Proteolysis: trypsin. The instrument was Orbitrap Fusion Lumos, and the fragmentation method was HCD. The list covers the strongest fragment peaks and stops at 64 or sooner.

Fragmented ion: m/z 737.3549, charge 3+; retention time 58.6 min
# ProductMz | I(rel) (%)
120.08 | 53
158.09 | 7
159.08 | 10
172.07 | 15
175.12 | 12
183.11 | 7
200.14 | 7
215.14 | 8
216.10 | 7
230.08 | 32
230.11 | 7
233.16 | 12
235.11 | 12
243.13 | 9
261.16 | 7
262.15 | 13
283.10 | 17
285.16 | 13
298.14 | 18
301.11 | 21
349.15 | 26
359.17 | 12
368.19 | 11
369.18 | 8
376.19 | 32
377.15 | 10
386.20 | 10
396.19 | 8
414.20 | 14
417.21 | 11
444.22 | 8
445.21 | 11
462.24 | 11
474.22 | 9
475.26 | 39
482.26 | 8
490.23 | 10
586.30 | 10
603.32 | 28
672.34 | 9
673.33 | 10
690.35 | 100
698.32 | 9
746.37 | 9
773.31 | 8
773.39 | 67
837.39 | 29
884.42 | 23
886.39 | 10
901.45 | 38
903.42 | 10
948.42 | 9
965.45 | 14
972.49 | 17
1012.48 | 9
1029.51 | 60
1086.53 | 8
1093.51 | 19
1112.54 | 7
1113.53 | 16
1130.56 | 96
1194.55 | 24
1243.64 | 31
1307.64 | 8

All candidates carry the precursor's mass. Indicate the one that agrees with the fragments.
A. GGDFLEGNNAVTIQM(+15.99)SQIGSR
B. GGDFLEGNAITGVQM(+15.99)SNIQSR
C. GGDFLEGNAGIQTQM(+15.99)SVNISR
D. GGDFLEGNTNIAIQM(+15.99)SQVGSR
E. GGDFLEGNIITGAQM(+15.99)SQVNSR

Choose E, GGDFLEGNIITGAQM(+15.99)SQVNSR.

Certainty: confident, 99%
Peak annotations: imm(F) at 120.08; y1-NH3 at 158.09; TG internal at 159.08; GN internal at 172.07; y1 at 175.12; IT internal at 215.14; SQ internal at 216.10; b3 at 230.08; TGA internal at 230.11; FL-CO internal at 233.16; LE internal at 243.13; FL internal at 261.16; y2 at 262.15; EGN-H2O internal at 283.10; GNI internal at 285.16; EGN internal at 301.11; a4 at 349.15; y3-NH3 at 359.17; y3 at 376.19; b4 at 377.15; LEGN internal at 414.20; a5 at 462.24; y8-H2O²⁺ at 474.22; y4 at 475.26; b5 at 490.23; y5-NH3 at 586.30; y5 at 603.32; y6-H2O at 672.34; y6-NH3 at 673.33; y6 at 690.35; b8-NH3 at 773.31; y7-CH4SO at 773.39; y7 at 837.39; b9-NH3 at 886.39; y8-CH4SO at 901.45; b9 at 903.42; y8-NH3 at 948.42; y8 at 965.45; y9-CH4SO at 972.49; y10-CH4SO at 1029.51; y10 at 1093.51; y11-CH4SO at 1130.56; y11 at 1194.55; y12-CH4SO at 1243.64; y12 at 1307.64